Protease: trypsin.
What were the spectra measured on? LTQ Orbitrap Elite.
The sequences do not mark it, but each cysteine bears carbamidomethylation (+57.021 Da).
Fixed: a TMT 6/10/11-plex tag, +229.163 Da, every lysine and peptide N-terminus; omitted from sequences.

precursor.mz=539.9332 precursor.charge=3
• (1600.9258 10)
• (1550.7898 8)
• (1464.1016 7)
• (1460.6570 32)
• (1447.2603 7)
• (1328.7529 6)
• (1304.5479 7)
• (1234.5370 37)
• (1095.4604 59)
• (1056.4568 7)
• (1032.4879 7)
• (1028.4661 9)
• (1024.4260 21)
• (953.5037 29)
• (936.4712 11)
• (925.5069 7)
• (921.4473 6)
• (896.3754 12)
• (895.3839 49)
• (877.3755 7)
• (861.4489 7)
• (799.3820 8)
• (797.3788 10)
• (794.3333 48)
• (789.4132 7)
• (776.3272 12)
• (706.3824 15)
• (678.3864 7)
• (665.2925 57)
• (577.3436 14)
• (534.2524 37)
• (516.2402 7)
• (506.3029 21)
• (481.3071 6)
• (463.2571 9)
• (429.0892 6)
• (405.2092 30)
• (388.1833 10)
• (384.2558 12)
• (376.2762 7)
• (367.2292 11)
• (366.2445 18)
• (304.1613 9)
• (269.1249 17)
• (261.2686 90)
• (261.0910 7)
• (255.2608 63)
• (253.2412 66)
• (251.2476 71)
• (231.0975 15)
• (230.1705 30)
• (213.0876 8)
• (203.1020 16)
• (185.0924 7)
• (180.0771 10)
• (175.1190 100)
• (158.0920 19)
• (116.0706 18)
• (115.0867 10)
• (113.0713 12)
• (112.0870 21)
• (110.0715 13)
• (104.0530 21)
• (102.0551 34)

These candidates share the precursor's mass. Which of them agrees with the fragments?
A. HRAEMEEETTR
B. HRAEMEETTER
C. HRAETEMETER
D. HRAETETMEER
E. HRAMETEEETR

Candidate C.

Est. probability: 0.99
Ion assignments:
| m/z | ion |
|---|---|
| 175.1190 | y1 |
| 304.1613 | y2 |
| 405.2092 | y3 |
| 534.2524 | y4 |
| 665.2925 | y5 |
| 794.3333 | y6 |
| 895.3839 | y7 |
| 1024.4260 | y8 |
| 1095.4604 | y9 |
| 367.2292 | b1 |
| 953.5037 | b6 |
| 158.0920 | y1-NH3 |
| 388.1833 | y3-NH3 |
| 516.2402 | y4-H2O |
| 776.3272 | y6-H2O |
| 877.3755 | y7-H2O |
| 1234.5370 | y10-NH3 |
| 506.3029 | b2-NH3 |
| 577.3436 | b3-NH3 |
| 706.3824 | b4-NH3 |
| 936.4712 | b6-NH3 |
| 925.5069 | a6 |
| 203.1020 | internal ET-CO |
| 213.0876 | internal ET-H2O |
| 231.0975 | internal ET |
| 261.0910 | internal EM |
| 102.0551 | immonium E |
| 104.0530 | immonium M |
| 110.0715 | immonium H |
| 112.0870 | immonium R-NH3 |
| 230.1705 | whole tag |